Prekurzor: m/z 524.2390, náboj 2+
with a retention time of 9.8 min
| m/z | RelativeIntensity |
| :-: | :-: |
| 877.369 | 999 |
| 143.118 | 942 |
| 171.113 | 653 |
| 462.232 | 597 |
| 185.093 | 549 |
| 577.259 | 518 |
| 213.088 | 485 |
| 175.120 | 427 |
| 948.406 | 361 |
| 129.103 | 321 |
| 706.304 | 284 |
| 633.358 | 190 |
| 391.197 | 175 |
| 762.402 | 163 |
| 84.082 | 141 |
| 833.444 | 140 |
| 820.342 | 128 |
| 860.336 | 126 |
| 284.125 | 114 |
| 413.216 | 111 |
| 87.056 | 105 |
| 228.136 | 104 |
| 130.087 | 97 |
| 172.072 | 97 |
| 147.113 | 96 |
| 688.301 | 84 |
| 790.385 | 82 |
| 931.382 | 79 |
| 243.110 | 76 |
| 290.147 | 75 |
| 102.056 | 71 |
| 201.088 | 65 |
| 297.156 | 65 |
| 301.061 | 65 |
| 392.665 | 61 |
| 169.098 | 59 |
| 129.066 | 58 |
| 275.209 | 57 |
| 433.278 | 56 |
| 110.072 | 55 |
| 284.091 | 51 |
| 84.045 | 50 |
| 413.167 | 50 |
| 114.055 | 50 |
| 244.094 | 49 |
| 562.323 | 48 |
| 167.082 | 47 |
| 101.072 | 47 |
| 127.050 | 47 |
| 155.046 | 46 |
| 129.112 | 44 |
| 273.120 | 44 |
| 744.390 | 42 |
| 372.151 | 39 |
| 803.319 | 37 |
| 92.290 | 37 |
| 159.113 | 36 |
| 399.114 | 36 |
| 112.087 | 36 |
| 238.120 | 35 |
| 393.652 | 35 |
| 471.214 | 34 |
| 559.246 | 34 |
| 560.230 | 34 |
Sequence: VAGNEDATDR - high
Backbone bonds with an ion: 9 of 9 | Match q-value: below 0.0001 | Order not fixed by the main ion series: none
Peak annotations: y1+ +R = 175.120, y2+ +D = 290.147, y3+ +T = 391.197, y4+ +A = 462.232, y5+ +D = 577.259, y6+ +E = 706.304, y7+ +N = 820.342, y8+ +G = 877.369, y9+ +A = 948.406, b2+ +VA = 171.113, b3+ +G = 228.136, y2-NH3+ = 273.120, y5-H2O+ = 559.246, y5-NH3+ = 560.230, y7-NH3+ = 803.319, y8-NH3+ = 860.336, y9-NH3+ = 931.382, a2+ = 143.118, AG-CO internal = 101.072, AG internal = 129.066, GN internal = 172.072, AGN internal = 243.110, NE internal = 244.094, AGNE internal = 372.151, imm E-H2O = 84.045, imm N = 87.056, imm E = 102.056, imm R-NH3 = 112.087, imm R = 129.112

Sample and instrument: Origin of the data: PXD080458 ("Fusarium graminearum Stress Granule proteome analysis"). Species: Fusarium graminearum. Sample conditions: extract: stress granule-enriched fraction. Cleaved with trypsin. Spectrometer: Q Exactive.